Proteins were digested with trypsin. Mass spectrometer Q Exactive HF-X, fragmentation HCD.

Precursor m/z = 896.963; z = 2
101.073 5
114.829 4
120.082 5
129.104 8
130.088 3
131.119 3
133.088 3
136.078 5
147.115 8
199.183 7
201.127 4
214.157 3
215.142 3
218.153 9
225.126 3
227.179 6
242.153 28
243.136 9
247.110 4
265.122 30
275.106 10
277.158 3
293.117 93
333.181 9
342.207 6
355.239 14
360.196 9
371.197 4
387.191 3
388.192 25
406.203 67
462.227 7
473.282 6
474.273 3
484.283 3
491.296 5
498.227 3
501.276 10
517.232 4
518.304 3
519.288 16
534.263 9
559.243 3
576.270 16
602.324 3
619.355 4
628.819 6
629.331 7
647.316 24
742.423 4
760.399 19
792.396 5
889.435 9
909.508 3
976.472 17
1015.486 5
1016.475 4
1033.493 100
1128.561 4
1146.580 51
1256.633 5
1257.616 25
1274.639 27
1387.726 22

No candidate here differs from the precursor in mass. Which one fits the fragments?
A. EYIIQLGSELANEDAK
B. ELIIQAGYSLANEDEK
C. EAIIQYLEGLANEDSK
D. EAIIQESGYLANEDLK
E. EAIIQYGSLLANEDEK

The answer is A. Series b and y, matched ions: 14 for A, 2 for B, 1 for C, 1 for D and 1 for E.

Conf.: high, 99%
Ion assignments:
y10	1033.493
b2	293.117
b3	406.203
y11	1146.580
a2	265.122
IQ internal	242.153
y12	1274.639
b3-H2O	388.192
y12-NH3	1257.616
y13	1387.726
y7	760.399
y9	976.472
y5	576.270
b4	519.288
IIQ internal	355.239
b4-H2O	501.276
b2-H2O	275.106
y3	333.181
y8	889.435
EL internal	243.136
y2	218.153
y1	147.115
y1-H2O	129.104
II-CO internal	199.183
y4	462.227
II internal	227.179
y12-H2O++	628.819
immonium Y	136.078
y12-H2O	1256.633
immonium Q	101.073
y10-H2O	1015.486
a4	491.296
b6-H2O	742.423
y10-NH3	1016.475
y2-NH3	201.127
y11-H2O	1128.561
EL-H2O internal	225.126
YIIQ internal	518.304
y1-NH3	130.088
YI internal	277.158
EL-CO internal	215.142
LGSE internal	387.191
IQ-CO internal	214.157
y5-NH3	559.243